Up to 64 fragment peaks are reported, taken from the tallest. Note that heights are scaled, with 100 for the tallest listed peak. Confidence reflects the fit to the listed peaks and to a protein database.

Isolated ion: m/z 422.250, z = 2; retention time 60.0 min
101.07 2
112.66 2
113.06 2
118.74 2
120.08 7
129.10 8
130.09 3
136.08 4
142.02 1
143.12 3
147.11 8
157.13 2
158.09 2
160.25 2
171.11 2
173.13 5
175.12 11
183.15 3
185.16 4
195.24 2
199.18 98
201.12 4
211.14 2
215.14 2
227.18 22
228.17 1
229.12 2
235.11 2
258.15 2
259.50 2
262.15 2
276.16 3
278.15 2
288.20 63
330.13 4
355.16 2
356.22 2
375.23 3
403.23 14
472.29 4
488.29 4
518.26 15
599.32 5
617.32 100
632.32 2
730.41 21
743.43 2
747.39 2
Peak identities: 158.09 -> y1-NH3, 175.12 -> y1, 199.18 -> a2, 201.12 -> internal-DL-CO, 227.18 -> b2, 229.12 -> internal-DL, 288.20 -> y2, 330.13 -> internal-VDD, 403.23 -> y3, 518.26 -> y4, 617.32 -> y5, 730.41 -> y6
Putative IDs: {"LIVDDLR": "99%"}
Formula: C37H66N10O12 | Monoisotopic mass: 842.4862 Da | Intensity explained: 78% | Bonds covered: 6 of 6 | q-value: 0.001 | Neutral mass: 842.485 Da | Residues whose order the peaks leave open: none

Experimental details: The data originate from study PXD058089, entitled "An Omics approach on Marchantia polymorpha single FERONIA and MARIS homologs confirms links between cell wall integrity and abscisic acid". Sample from Marchantia polymorpha. Conditions of this sample: run type: fraction series; material: thallus with rhizoids; pooled conditions: Tak-1, Tak-2, Mpfer-1, Mpmri-1; extract: strong cation exchange fractionation; fraction: SCX fraction 6. Protease used: trypsin. Mass spectrometer Q Exactive Plus, fragmentation HCD.